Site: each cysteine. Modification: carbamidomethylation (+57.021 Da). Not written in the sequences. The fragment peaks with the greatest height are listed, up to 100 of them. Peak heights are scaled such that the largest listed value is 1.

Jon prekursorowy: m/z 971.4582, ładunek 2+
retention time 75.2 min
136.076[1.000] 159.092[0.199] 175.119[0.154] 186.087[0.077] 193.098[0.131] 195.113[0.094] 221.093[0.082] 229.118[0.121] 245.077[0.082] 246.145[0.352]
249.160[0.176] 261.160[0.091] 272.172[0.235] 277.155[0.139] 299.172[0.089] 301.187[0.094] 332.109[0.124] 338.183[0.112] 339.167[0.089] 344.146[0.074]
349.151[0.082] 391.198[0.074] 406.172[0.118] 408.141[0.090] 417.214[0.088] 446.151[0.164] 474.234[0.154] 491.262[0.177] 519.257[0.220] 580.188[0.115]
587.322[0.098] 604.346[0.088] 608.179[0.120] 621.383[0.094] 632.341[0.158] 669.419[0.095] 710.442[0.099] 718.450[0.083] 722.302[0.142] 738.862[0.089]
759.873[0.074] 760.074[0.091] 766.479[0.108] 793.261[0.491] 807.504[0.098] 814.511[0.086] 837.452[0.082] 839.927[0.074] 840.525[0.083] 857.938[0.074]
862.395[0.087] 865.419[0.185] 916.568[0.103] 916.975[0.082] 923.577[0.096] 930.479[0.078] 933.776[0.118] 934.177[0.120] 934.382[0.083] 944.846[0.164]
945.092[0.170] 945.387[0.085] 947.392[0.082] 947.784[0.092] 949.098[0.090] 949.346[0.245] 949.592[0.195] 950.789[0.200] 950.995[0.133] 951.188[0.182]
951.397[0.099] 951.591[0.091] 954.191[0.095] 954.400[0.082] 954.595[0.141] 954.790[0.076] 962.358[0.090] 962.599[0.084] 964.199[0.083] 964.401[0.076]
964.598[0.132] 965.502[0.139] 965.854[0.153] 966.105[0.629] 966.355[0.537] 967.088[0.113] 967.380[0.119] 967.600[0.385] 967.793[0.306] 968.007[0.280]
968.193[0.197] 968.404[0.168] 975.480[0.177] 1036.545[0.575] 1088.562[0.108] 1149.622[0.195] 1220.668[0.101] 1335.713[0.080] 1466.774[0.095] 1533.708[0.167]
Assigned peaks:
mz,ion
136.076,Imm-Y
246.145,y2
519.257,b5
491.262,a5
975.480,b9
1533.708,b14
632.341,b6
722.302,y6-H2O
193.098,a2
229.118,y2-NH3
406.172,b4
1088.562,b10
604.346,a6
862.395,b8
221.093,b2
349.151,b3
391.198,y3-H2O
Peptide candidates: {"GYQGLIDDLLNSDEYLN": "98%"}
Modifications: none | Chemical formula: C85H128N20O32 | Precursor mass error: +0.8 ppm | Backbone bonds with an ion: 10 of 16 | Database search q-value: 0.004 | Source protein: Phycobilisome rod-core linker polypeptide CpcG (cpcG, P73093)

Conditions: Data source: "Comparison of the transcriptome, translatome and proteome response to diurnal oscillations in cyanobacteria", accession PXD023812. Species sampled: Synechocystis sp. PCC 6803 substr. GT-I. The sample: strain: PCC 6803 substrain GT-I; material: cells; medium: BG-11; setting: turbidostat photobioreactor, artificial day-night light regime, 7% CO2. enzyme=trypsin. Mass spectrometer Q Exactive HF, fragmentation HCD.